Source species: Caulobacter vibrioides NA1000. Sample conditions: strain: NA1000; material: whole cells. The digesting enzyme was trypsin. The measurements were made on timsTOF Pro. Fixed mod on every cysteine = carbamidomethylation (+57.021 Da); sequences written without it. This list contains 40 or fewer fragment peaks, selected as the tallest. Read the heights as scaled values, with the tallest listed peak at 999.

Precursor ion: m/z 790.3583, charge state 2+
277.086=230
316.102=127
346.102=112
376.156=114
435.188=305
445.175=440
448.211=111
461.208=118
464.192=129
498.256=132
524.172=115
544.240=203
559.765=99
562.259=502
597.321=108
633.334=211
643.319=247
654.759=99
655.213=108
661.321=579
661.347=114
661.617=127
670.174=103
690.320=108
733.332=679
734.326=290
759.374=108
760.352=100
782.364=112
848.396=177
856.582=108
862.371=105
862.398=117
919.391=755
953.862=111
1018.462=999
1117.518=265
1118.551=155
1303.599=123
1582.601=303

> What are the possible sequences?
- M(+15.99)ESVVVGEPGMSEGR (99%)

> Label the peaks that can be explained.
y4 448.21
y7 733.33
y8 862.37
y9 919.39
y10 1018.46
y11 1117.52
b2 277.09
b5 562.26
b6 661.32
b3-H2O 346.10
b4-H2O 445.18
b5-CH4SO 498.26
b5-H2O 544.24
b6-CH4SO 597.32
b6-H2O 643.32

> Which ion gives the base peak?
You are looking at y10 at m/z 1018.462, which corresponds to the last 10 residues (VGEPGMSEGR), charge 1+.

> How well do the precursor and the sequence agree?
m/z (calc) = 790.3582; error = +0.2 ppm.

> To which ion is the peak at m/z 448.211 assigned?
Ion y4 is the peak at m/z 448.211: the last 4 residues (SEGR), charge 1+.